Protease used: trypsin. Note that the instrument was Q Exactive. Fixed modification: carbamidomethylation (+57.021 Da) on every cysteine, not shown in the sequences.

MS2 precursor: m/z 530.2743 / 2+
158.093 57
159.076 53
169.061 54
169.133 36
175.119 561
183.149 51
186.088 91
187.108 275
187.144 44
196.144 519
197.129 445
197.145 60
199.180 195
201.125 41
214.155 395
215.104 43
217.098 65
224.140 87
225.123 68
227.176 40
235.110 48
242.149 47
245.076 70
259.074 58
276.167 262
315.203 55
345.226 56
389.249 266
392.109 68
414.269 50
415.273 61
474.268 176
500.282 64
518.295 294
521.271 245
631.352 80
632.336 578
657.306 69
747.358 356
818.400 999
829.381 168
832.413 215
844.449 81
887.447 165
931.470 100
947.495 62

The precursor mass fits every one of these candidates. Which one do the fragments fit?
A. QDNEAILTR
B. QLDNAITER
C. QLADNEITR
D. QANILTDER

Answer C: QLADNEITR.

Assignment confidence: confident, 99%
Assigned peaks: 158.09 = y1-NH3+, 175.12 = y1+, 214.16 = a2+, 224.14 = b2-H2O+, 225.12 = b2-NH3+, 242.15 = b2+, 276.17 = y2+, 389.25 = y3+, 500.28 = y4-H2O+, 518.30 = y4+, 521.27 = parent-H2O++, 632.34 = y5+, 747.36 = y6+, 818.40 = y7+, 931.47 = y8+